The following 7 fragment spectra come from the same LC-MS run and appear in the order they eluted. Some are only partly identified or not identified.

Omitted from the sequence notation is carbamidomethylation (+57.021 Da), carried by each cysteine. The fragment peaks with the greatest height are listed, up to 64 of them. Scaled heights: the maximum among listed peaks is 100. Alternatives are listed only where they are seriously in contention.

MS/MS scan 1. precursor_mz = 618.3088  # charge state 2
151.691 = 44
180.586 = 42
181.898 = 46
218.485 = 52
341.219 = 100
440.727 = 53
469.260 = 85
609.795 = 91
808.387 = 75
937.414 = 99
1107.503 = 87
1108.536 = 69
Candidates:
#1 KGIENANYNGR (confidence 0.60)
Assigned peaks: 609.795 is p-17(2+), 937.414 is y8, 1107.503 is y10

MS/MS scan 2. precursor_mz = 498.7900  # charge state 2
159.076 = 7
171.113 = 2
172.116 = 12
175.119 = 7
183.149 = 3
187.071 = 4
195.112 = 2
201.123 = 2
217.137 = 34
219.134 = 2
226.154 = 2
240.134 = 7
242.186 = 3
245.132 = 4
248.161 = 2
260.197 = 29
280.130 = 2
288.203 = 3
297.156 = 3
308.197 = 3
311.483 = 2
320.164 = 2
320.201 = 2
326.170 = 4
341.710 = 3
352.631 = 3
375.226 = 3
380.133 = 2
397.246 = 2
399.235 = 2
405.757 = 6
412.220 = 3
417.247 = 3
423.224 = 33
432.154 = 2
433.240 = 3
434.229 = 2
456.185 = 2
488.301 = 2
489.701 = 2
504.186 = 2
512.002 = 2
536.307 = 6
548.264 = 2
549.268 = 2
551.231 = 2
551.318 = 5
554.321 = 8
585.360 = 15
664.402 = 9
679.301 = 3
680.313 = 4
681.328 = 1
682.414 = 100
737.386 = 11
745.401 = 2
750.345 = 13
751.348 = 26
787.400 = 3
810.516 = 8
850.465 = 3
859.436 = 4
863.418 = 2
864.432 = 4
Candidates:
#1 GEKPPIDLK (confidence 0.99)
Modified residues: none; Backbone bonds with an ion: 6 of 8; Source protein: C-terminal fumarate hydratase, class I (fumX, O67590)
Assigned peaks: 159.076 is a2, 187.071 is b2, 195.112 is internal-PP, 226.154 is internal-KP, 242.186 is y2-18, 260.197 is y2, 297.156 is b3-18, 308.197 is internal-PPI, 326.170 is internal-PID, 341.710 is y6(2+), 375.226 is y3, 397.246 is y7-17(2+), 405.757 is y7(2+), 412.220 is b4, 423.224 is internal-PPID, 536.307 is internal-PPIDL, 585.360 is y5, 664.402 is y6-18, 682.414 is y6, 737.386 is b7, 810.516 is y7, 850.465 is b8

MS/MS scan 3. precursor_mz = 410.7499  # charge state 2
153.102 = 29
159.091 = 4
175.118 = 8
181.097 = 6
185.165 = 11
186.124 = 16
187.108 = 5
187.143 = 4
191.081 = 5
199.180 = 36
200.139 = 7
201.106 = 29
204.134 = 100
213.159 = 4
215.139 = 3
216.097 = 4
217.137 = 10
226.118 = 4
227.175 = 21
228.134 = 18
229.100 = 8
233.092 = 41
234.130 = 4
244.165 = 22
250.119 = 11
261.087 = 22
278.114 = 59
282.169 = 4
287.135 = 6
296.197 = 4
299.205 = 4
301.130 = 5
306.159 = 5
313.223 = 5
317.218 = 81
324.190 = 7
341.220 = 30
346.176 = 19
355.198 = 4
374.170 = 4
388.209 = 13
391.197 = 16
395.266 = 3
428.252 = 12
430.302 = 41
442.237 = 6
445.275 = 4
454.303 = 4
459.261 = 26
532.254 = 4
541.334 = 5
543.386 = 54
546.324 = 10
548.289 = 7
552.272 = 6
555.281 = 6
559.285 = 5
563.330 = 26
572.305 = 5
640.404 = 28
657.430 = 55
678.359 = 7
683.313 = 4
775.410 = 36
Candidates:
#1 YNLLIGK (confidence 0.99)
Modified residues: none; Backbone bonds with an ion: 5 of 6; Source protein: Isoleucine--tRNA ligase (ileS, O66651)
Assigned peaks: 186.124 is y2-18, 187.108 is y2-17, 199.180 is internal-LL-28, 200.139 is internal-NL-28, 204.134 is y2, 227.175 is internal-LL, 228.134 is internal-NL, 250.119 is a2, 261.087 is b2-17, 278.114 is b2, 299.205 is y3-18, 317.218 is y3, 341.220 is internal-NLL, 374.170 is b3-17, 391.197 is b3, 430.302 is y4, 454.303 is internal-NLLI, 543.386 is y5, 640.404 is y6-17, 657.430 is y6

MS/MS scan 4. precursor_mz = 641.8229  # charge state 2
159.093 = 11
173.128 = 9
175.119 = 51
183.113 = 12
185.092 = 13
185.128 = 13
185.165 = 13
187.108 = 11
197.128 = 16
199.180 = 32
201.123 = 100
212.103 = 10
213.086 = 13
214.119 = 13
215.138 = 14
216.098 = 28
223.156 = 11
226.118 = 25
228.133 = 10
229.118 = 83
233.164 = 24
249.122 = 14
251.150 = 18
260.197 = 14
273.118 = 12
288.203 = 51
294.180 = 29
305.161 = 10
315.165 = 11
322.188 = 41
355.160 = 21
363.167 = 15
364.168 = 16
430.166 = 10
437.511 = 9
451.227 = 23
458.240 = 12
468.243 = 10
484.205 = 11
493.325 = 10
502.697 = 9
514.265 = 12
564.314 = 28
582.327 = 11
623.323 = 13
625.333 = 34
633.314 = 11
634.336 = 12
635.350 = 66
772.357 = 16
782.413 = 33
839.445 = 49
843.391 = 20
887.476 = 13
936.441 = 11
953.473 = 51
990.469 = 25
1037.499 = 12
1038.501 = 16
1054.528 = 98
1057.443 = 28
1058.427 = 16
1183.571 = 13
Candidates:
#1 VETNGFAIEFR (confidence 0.99)
Modified residues: none; Backbone bonds with an ion: 10 of 10; Source protein: Biotin carboxylase (accC1, O67580)
Assigned peaks: 175.119 is y1, 185.128 is internal-AI, 201.123 is a2, 216.098 is internal-TN, 229.118 is b2, 273.118 is internal-TNG, 305.161 is y2-17, 322.188 is y2, 451.227 is y3, 468.243 is y8-18(2+), 484.205 is b5-17, 564.314 is y4, 633.314 is p-17(2+), 635.350 is y5, 782.413 is y6, 839.445 is y7, 936.441 is y8-17, 953.473 is y8, 1037.499 is y9-17, 1038.501 is y9-17 M+1, 1054.528 is y9, 1183.571 is y10

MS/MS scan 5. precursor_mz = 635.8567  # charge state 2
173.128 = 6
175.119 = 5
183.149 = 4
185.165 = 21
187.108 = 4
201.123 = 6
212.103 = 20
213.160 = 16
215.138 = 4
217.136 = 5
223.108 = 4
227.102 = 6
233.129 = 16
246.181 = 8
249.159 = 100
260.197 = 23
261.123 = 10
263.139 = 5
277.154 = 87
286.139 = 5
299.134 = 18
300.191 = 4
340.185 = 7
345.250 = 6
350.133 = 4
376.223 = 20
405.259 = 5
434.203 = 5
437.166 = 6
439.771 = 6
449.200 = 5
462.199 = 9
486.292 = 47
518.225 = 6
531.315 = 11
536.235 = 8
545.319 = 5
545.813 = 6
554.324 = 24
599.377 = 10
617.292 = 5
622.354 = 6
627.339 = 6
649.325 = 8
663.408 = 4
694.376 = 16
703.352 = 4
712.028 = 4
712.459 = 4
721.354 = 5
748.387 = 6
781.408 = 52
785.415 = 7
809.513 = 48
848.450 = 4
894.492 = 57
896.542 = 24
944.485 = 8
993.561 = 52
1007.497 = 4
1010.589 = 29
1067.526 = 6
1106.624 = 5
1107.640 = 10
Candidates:
#1 YPNSPLLPELK (confidence 0.99)
Modified residues: none; Backbone bonds with an ion: 8 of 10; Source protein: Tetratricopeptide repeat protein (aq_1989, O67796)
Assigned peaks: 233.129 is a2, 260.197 is y2, 261.123 is b2, 299.134 is internal-PNS, 300.191 is y5(2+), 340.185 is internal-LPE, 405.259 is y7(2+), 434.203 is a4, 439.771 is y8-18(2+), 462.199 is b4, 486.292 is y4, 545.319 is y10-18(2+), 545.813 is y10-17(2+), 554.324 is y10(2+), 599.377 is y5, 622.354 is internal-PNSPLL, 627.339 is p-17(2+), 663.408 is internal-PLLPEL, 712.459 is y6, 785.415 is b7, 809.513 is y7, 896.542 is y8, 993.561 is y9-17, 1010.589 is y9, 1107.640 is y10
Likely interfering peptide: YLVLSYGEVVK, charge 2, m/z 635.36; its peaks: 246.181 is y2, 277.154 is b2, 345.250 is y3, 376.223 is b3, 531.315 is y5, 694.376 is y6, 781.408 is y7, 894.492 is y8

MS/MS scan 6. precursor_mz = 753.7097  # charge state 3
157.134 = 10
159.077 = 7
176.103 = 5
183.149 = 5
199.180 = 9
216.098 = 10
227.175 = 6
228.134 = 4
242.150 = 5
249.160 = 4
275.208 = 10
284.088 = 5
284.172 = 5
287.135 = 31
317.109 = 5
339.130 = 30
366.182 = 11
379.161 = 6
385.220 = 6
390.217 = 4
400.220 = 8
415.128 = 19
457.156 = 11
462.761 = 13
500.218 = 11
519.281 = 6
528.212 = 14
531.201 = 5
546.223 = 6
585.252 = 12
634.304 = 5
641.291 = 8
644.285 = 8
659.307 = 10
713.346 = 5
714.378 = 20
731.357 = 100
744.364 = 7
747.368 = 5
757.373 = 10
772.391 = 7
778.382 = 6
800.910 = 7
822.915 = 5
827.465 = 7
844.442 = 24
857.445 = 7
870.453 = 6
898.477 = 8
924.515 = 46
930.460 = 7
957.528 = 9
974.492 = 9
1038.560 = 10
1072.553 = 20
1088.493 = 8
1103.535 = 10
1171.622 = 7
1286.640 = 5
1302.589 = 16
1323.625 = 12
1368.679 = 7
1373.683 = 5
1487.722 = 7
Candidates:
#1 TGQLSQYLDNTNPLSELTHK (confidence 0.99)
Modified residues: none; Backbone bonds with an ion: 11 of 19; Source protein: DNA-directed RNA polymerase subunit beta (rpoB, O67762)
Assigned peaks: 159.077 is b2, 284.172 is y2, 287.135 is b3, 379.161 is internal-SQY, 385.220 is y3, 400.220 is b4, 462.761 is y8(2+), 714.378 is y6, 822.915 is y14(2+), 827.465 is y7, 924.515 is y8, 930.460 is y16(2+), 1038.560 is y9, 1368.679 is y12
Likely interfering peptide: ALGYENLEDIGWK, charge 2, m/z 754.37; its peaks: 242.150 is b3, 390.217 is y3, 747.368 is y6, 974.492 is y8, 1103.535 is y9, 1323.625 is y11

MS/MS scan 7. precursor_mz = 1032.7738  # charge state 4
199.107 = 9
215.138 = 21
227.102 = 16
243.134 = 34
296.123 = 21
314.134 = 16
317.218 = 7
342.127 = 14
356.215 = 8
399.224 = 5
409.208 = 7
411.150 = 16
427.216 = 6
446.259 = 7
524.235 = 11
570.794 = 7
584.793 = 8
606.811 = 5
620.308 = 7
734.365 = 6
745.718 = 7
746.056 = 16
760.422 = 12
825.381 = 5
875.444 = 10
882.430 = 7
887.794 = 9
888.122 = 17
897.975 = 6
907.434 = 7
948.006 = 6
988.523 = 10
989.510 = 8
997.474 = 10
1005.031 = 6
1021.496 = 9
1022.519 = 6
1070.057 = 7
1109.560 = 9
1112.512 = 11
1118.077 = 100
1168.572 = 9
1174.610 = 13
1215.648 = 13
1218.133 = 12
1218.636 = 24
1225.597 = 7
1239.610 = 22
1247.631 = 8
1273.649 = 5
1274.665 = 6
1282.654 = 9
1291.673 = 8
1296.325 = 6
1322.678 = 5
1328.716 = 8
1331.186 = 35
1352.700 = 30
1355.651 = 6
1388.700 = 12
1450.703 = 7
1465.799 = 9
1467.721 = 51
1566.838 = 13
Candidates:
#1 IEITAQNHNFAIDPESLPEDVEVTHLNLLDNTVEGIK (confidence 0.99)
Modified residues: none; Backbone bonds with an ion: 21 of 36; Source protein: Carbamoyl phosphate synthase small chain (carA, O66727)
Assigned peaks: 199.107 is internal-PE-28, 215.138 is a2, 227.102 is internal-PE, 243.134 is b2, 296.123 is internal-PES-18, 314.134 is internal-PES, 317.218 is y3, 342.127 is internal-DPE, 356.215 is b3, 399.224 is internal-VEGI, 427.216 is internal-PESL, 446.259 is y4, 584.793 is b10(2+), 620.308 is b11(2+), 734.365 is b13(2+), 745.718 is y20(3+), 746.056 is y20(3+) M+1, 760.422 is y7, 875.444 is y8, 887.794 is y24(3+), 888.122 is y24(3+) M+1, 897.975 is y16(2+), 988.523 is y9, 1005.031 is y18(2+), 1021.496 is b9, 1109.560 is y20-17(2+), 1118.077 is y20(2+), 1168.572 is b10, 1174.610 is y21(2+), 1215.648 is y11, 1218.133 is y22(2+), 1218.636 is y22(2+) M+1, 1239.610 is b11, 1273.649 is y23-18(2+), 1282.654 is y23(2+), 1322.678 is y24-17(2+), 1331.186 is y24(2+), 1352.700 is b12, 1388.700 is y25(2+), 1450.703 is b13-17, 1465.799 is y13, 1467.721 is b13, 1566.838 is y14

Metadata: Taxonomy: Aquifex aeolicus. Digestion: trypsin. Precursors were fragmented using HCD; instrument: Q Exactive.